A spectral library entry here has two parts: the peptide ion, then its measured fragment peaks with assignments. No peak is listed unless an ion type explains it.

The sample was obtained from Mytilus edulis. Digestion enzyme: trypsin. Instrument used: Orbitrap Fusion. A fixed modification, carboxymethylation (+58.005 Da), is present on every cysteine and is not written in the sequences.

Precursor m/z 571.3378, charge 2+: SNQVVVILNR
- [713.471,100] <y6>
- [614.406,51] <y5>
- [330.143,36] <b3>
- [812.539,36] <y7>
- [515.331,23] <y4>
- [202.084,22] <b2>
Match confidence: 0.99